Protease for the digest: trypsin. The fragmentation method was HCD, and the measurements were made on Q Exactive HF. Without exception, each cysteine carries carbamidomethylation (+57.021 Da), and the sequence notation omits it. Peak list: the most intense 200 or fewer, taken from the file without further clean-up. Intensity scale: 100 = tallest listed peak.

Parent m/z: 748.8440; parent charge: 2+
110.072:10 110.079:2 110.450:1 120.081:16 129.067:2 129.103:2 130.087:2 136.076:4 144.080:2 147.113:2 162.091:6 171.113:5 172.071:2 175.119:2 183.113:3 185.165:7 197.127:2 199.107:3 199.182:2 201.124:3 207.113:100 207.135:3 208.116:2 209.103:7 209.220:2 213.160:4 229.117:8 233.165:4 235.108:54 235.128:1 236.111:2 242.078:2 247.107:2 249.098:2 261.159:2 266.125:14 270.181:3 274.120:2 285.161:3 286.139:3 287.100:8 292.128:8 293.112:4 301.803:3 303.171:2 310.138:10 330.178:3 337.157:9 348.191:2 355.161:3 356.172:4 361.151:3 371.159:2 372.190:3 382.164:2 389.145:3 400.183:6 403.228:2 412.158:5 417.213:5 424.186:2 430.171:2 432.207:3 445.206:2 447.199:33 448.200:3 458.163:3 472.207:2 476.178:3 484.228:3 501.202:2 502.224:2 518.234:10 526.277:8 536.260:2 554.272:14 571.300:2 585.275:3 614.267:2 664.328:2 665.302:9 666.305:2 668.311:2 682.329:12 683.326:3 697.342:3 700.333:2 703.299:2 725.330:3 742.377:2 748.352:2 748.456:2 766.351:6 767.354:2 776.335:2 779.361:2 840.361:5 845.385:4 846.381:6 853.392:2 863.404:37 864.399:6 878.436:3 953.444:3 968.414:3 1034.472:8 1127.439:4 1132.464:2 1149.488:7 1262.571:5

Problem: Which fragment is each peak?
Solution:
  207.113 a2
  235.108 b2
  863.404 y7
  447.199 y3
  120.081 Imm-F
  266.125 internal HQ
  554.272 internal PTFAH
  682.329 internal PTFAHQ
  518.234 y4
  110.072 Imm-H
  310.138 y2
  665.302 y5
  287.100 internal DGN
  292.128 y2-18
  1034.472 y9
  229.117 internal LD
  1149.488 y10
  209.103 internal AH
  400.183 internal LDGN
  766.351 y6
  846.381 y7-17
  171.113 internal PT-28
  417.213 internal PTFA
  1262.571 y11
  293.112 y2-17
  233.165 internal FL-28
  845.385 y7-18
  356.172 internal FAH
  136.076 Imm-Y
  484.228 internal FAHQ
  585.275 b11-18^2
  432.207 y7^2
  201.124 internal LD-28
  330.178 b3-18
  199.107 internal PT
  286.139 internal LDG
  448.200 y3 isotope
  430.171 y3-17
  208.116 a2 isotope
  172.071 internal GN
  261.159 internal FL
  767.354 y6 isotope
  501.202 y4-17
  1132.464 y10-17
  445.206 b4-18
  236.111 b2 isotope
  502.224 b5-18
  348.191 b3
  666.305 y5 isotope

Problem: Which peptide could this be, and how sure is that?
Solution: SFLDGNPTFAHQY, probability 0.99

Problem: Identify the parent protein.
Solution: Rod cGMP-specific 3',5'-cyclic phosphodiesterase subunit beta (Pde6b, P23440, Mus musculus), residues 10 to 22.